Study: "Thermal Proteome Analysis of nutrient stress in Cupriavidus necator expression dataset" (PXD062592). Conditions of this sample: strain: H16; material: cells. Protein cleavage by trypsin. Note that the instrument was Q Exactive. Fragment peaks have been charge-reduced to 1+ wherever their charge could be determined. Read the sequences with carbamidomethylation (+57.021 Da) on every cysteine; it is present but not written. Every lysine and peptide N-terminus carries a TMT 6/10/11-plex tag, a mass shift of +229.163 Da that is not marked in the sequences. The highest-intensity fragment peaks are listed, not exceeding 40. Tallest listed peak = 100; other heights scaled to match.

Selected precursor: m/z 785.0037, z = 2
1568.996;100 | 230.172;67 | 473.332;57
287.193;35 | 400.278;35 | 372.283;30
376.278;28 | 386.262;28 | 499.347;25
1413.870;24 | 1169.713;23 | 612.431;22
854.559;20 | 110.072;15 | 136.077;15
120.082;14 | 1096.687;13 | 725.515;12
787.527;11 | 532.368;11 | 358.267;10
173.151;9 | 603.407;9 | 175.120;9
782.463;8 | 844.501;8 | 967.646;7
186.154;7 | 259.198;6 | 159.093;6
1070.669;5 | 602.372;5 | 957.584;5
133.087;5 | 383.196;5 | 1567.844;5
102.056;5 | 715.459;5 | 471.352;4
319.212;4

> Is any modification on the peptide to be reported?
No modifications to list.

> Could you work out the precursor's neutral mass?
A neutral mass of 1567.993 Da follows from (m/z − 1.00728) × 2.

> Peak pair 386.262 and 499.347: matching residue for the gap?
The gap is 113.085, which matches leucine or isoleucine (L/I), residue mass 113.084.

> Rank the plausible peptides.
GVILIELEPK (0.99)

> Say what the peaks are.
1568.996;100 ? | 230.172;67 tag ion | 473.332;57 y2
287.193;35 b1 | 400.278;35 ? | 372.283;30 ?
376.278;28 y1 | 386.262;28 b2 | 499.347;25 b3
1413.870;24 ? | 1169.713;23 ? | 612.431;22 b4
854.559;20 b6 | 110.072;15 ? | 136.077;15 ?
120.082;14 ? | 1096.687;13 b8 | 725.515;12 b5
787.527;11 ? | 532.368;11 ? | 358.267;10 a2
173.151;9 ? | 603.407;9 ? | 175.120;9 ?
782.463;8 ? | 844.501;8 y5 | 967.646;7 b7
186.154;7 ? | 259.198;6 a1 | 159.093;6 ?
1070.669;5 y7 | 602.372;5 y3 | 957.584;5 y6
133.087;5 ? | 383.196;5 ? | 1567.844;5 ?
102.056;5 E immonium | 715.459;5 y4 | 471.352;4 a3
319.212;4 ?

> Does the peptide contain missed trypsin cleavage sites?
No site was missed.